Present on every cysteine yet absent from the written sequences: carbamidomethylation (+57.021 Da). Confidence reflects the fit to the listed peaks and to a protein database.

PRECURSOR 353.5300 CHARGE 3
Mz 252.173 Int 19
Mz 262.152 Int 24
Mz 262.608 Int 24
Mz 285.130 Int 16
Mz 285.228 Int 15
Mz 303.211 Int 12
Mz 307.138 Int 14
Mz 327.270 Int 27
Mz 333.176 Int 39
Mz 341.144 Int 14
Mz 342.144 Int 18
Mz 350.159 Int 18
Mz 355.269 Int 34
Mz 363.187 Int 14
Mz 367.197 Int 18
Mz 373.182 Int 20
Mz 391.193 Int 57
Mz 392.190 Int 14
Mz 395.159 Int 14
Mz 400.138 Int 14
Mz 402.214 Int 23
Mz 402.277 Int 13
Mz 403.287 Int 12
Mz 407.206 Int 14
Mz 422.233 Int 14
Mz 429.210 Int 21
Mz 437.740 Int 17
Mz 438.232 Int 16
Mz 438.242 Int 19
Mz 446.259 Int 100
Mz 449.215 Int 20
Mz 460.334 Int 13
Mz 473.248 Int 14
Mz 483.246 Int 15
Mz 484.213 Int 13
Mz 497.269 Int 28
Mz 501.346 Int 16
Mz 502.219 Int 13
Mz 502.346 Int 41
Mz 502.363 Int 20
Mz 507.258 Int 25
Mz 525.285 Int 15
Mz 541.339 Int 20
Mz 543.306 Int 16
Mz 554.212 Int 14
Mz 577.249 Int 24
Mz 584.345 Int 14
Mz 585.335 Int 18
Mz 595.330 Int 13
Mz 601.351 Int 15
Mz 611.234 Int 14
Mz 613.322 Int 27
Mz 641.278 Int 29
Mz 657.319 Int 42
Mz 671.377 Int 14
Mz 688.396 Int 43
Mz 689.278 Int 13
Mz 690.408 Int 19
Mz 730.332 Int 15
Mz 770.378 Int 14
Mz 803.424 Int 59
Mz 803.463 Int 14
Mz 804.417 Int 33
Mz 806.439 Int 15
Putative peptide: IAADNKLADK (confidence 99%)
Error: -8.1 ppm
Backbone bonds with an ion: 5 of 9
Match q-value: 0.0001
Protein match: Immunoglobulin G-binding protein A (spa, P38507)
Protein positions: 437-446
Species: Staphylococcus aureus
Observed mass: 1057.568 Da
Residues the ladder does not order: N5-K6, A8-K10
Identified fragments: {"333.18": "y(3)", "402.21": "y(7)++", "429.21": "internal ADNK", "446.26": "y(4)", "473.25": "y(9)++", "585.34": "a(6)", "613.32": "b(6)", "671.38": "y(6)-NH3", "688.40": "y(6)", "803.42": "y(7)"}

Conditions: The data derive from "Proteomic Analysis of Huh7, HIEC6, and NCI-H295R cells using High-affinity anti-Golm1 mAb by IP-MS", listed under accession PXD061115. Origin (species): Homo sapiens. The sample: strain: HIEC-6; treatment: anti-Golm1 (GP73) antibody pull-down; extract: immunoprecipitation. The protease used was trypsin. Analysis was carried out on Bruker Daltonics timsTOF series.